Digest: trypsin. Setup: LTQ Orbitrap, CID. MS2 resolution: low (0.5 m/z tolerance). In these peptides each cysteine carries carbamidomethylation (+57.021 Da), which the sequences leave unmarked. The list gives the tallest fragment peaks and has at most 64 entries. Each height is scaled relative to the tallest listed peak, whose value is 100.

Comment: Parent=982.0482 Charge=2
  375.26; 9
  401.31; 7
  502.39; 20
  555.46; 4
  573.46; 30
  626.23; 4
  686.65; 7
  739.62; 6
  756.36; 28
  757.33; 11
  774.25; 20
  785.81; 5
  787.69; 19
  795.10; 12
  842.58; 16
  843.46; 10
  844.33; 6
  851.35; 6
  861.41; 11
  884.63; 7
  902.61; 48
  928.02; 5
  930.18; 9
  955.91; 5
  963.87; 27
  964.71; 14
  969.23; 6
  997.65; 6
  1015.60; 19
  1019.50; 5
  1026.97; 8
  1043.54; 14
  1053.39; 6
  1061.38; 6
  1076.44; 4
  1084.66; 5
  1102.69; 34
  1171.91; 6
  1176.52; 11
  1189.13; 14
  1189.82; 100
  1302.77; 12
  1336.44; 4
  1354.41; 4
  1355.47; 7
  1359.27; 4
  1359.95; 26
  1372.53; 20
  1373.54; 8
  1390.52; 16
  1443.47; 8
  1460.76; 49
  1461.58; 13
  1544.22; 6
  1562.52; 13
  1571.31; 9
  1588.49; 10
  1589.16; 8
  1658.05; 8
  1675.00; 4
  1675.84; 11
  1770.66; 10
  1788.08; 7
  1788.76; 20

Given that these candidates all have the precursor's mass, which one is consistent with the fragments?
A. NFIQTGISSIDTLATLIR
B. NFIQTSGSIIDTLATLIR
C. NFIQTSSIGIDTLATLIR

NFIQTGISSIDTLATLIR, option A.

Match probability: 0.99
Ions assigned:
mz,ion
375.26,b3
401.31,y3
502.39,y4
555.46,y5-H2O
573.46,y5
686.65,y6
756.36,b7-H2O
774.25,b7
787.69,y7
795.10,y15²⁺
842.58,y16-H2O²⁺
851.35,y16²⁺
861.41,b8
884.63,y8-H2O
902.61,y8
997.65,y9-H2O
1015.60,y9
1043.54,b10-H2O
1061.38,b10
1084.66,y10-H2O
1102.69,y10
1176.52,b11
1189.82,y11
1302.77,y12
1359.95,y13
1372.53,b13-H2O
1373.54,b13-H2O iso1
1390.52,b13
1460.76,y14
1461.58,y14 iso1
1658.05,b16-H2O
1675.84,b16
1788.76,b17